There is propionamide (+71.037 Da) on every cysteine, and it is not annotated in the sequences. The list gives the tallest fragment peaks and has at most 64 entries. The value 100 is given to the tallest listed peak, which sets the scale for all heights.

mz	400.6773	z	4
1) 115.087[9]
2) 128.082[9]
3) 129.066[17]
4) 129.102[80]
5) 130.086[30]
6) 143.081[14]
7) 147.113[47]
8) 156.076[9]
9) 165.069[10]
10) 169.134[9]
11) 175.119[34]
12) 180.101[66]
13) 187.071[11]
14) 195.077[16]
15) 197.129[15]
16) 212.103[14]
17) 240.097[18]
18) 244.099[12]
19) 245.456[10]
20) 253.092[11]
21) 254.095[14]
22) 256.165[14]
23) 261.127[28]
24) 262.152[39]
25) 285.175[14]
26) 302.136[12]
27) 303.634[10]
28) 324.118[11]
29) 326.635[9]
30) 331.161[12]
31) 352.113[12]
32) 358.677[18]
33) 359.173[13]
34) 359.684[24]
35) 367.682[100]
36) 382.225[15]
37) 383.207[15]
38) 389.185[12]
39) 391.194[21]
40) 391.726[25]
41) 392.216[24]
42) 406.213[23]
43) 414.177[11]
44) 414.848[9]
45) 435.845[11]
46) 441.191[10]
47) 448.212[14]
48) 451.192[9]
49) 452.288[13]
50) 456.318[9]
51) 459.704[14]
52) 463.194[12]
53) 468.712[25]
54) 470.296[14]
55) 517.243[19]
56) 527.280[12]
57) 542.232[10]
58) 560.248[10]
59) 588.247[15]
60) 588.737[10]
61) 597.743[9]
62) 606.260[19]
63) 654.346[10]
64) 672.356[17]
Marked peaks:
mz,ion
147.113,y1 +K
359.684,y5 2+
542.232,y8 2+ +M[Dioxidation]SD
606.260,y9 2+ +Q
303.634,y9 4+
261.127,b2 +IM[Oxidation]
389.185,b3 +Q
517.243,b4 +Q
588.247,b9 2+
129.102,y1-H2O
130.086,y1-NH3
597.743,y9-NH3 2+
197.129,b2-CH4SO
Hits:
* IM[Oxidation]QQM[Dioxidation]SDHRYDK: 0.85
* other: 0.15
Chemical formula: C64H102N20O24S2 | Theoretical neutral mass: 1598.6817 Da | Precursor error: -1.0 ppm | Bonds covered: 6 of 11 | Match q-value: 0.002 | Species: Bos taurus | Stretches of unproven order: I1-M2, M5-D7, H8-R9, Y10-D11

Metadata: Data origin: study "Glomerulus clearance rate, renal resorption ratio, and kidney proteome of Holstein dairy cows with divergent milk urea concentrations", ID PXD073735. This sample is of Bos taurus origin. Kidney cortex and medulla powder was lysed, separated by SDS-PAGE, and each lane cut into 10 slices for in-gel trypsin digestion. Peptides were run on EASY-nLC 1200 C18 nanoLC with a Q Exactive HF Orbitrap; slice data merged per animal. Sample details: strain: German Holstein; material: kidney cortex and medulla; medium: total mixed ration, 15% crude protein. Digestion of the proteins employed trypsin. MS used: Q Exactive HF.